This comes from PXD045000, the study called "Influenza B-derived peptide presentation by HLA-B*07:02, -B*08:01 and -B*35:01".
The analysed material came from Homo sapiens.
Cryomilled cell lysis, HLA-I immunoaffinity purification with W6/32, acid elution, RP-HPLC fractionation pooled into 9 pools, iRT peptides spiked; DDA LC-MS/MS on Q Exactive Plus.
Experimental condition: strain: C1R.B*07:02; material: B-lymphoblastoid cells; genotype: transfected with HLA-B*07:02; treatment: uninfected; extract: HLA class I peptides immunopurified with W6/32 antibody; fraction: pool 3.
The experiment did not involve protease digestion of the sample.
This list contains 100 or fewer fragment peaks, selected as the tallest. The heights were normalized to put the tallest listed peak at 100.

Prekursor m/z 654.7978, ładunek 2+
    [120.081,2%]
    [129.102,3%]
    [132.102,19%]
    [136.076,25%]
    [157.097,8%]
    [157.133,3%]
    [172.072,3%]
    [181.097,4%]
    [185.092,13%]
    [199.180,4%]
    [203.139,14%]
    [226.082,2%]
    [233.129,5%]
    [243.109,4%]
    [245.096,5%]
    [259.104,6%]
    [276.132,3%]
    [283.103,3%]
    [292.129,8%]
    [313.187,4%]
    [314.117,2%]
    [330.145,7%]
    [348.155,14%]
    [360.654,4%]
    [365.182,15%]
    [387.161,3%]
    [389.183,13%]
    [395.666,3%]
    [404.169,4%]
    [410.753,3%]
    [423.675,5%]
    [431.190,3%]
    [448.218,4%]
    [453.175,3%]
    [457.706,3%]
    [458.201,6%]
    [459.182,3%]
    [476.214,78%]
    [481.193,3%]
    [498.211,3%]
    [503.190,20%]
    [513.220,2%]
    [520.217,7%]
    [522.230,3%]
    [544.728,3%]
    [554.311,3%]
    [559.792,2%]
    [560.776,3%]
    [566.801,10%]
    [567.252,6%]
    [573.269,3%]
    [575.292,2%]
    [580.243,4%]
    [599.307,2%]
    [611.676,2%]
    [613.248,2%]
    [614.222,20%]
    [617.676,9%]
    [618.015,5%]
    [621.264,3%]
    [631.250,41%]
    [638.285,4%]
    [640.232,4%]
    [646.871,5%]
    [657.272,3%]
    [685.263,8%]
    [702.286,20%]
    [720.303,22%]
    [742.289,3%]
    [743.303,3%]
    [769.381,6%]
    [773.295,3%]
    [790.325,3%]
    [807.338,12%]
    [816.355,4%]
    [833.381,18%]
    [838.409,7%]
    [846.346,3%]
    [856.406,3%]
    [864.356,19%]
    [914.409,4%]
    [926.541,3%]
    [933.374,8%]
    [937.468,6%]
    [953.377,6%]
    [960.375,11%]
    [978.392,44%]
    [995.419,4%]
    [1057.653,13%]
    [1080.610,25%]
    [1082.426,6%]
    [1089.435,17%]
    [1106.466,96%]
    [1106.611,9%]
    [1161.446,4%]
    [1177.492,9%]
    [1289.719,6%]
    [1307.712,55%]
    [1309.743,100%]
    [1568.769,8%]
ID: SPYQPM(ox)SGNQAL 98%
PTMs: oxidation on M6
Calculated monoisotopic mass: 1307.5816 Da
Precursor error: -0.4 ppm
Intensity explained: 54%
Backbone bonds with an ion: 10 of 11
Source protein: Protein PRRC2B (PRRC2B, Q5JSZ5)
Residues the ladder does not order: S1-P2
Annotated peaks: 132.10 is y1 +L | 203.14 is y2 +A | 833.38 is y8 | 185.09 is b2 +SP | 348.16 is b3 +Y | 476.21 is b4 +Q | 573.27 is b5 +P | 720.30 is b6 +M(ox) | 807.34 is b7 +S | 864.36 is b8 +G | 978.39 is b9 +N | 1106.47 is b10 +Q | 1177.49 is b11 +A | 313.19 is y3-H2O | 769.38 is y8-CH4SO | 816.36 is y8-NH3 | 330.15 is b3-H2O | 458.20 is b4-H2O | 702.29 is b6-H2O | 846.35 is b8-H2O | 1089.44 is b10-NH3 | 157.10 is a2 | 448.22 is a4 | 172.07 is internal GN | 243.11 is internal NQ | 245.10 is internal PM(ox) | 259.10 is internal SGN | 292.13 is internal YQ | 387.16 is internal SGNQ | 389.18 is internal PYQ | 503.19 is internal PM(ox)SGN | 631.25 is internal PM(ox)SGNQ | 136.08 is imm Y